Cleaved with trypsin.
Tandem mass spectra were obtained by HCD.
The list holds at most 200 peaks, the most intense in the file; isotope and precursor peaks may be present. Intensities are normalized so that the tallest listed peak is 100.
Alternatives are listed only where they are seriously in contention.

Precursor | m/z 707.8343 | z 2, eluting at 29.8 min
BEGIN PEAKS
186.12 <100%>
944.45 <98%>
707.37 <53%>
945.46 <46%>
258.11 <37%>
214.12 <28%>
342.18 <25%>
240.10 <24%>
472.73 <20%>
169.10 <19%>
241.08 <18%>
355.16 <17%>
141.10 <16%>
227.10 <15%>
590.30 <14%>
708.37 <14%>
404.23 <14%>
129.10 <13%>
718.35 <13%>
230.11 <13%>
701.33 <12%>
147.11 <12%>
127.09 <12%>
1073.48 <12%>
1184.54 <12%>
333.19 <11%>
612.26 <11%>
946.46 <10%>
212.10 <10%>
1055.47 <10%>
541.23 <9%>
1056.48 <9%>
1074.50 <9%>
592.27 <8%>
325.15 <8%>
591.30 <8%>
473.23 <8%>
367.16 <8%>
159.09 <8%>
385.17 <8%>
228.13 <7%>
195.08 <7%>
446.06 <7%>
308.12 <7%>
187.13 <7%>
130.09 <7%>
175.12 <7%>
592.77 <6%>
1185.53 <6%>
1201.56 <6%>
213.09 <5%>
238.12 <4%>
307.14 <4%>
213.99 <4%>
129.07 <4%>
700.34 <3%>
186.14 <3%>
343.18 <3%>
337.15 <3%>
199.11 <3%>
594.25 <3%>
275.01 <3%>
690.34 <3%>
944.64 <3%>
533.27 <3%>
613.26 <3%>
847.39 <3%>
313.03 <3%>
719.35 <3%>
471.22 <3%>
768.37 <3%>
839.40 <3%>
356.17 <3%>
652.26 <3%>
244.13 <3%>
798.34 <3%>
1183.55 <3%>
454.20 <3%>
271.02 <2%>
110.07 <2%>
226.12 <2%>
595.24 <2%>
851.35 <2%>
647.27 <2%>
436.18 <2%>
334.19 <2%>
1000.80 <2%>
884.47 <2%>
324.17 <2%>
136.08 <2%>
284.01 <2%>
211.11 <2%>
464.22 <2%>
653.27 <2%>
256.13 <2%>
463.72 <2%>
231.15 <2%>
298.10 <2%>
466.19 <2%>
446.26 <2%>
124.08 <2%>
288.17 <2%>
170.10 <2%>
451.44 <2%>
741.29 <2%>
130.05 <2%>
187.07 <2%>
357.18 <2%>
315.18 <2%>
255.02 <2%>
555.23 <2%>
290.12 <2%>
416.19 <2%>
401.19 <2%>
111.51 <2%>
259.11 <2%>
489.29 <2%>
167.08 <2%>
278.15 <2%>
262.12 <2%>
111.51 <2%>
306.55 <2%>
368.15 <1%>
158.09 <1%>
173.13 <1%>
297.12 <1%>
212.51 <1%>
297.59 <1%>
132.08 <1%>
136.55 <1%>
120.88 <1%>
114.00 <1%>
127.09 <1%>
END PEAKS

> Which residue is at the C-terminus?
Lysine, symbol K.

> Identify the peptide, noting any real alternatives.
NVQEPEQGEAWK (prob. 0.99)

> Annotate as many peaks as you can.
129.10  y1-H2O
130.09  y1-NH3
147.11  y1
159.09  imm W
186.12  a2
187.07  internal GE
187.13  a2 isotope
199.11  internal EP-CO
214.12  b2
227.10  internal EP
228.13  internal VQ
230.11  internal QE-CO
240.10  internal QE-H2O
258.11  internal QE
259.11  internal QE isotope
315.18  y2-H2O
324.17  b3-H2O
325.15  b3-NH3
333.19  y2
334.19  y2 isotope
337.15  internal QEP-H2O
342.18  b3
343.18  b3 isotope
355.16  internal QEP
356.17  internal QEP isotope
357.18  internal VQE
404.23  y3
454.20  b4-NH3
463.72  y8-H2O++
464.22  y8-NH3++
471.22  b4
472.73  y8++
473.23  y8++ isotope
533.27  y4
541.23  internal PEQGE
590.30  y5
591.30  y5 isotope
592.27  y10-H2O++
592.77  y10-H2O++ isotope
612.26  internal PEQGEA
613.26  internal PEQGEA isotope
700.34  y6-H2O
701.33  y6-NH3
718.35  y6
719.35  y6 isotope
847.39  y7
944.45  y8
945.46  y8 isotope
946.46  y8 2nd isotope
1055.47  y9-H2O
1056.48  y9-H2O isotope
1073.48  y9
1183.55  y10-H2O
1184.54  y10-NH3
1185.53  y10-NH3 isotope
1201.56  y10

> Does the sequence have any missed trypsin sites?
No site was missed.

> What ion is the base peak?
The ion a2 gives the peak at m/z 186.12; it corresponds to the first 2 residues (NV), charge 1+, minus CO.

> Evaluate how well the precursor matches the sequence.
The calculated value is m/z 707.8335, and the resulting error is +1.1 ppm.

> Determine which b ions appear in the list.
b2, b3 and b4.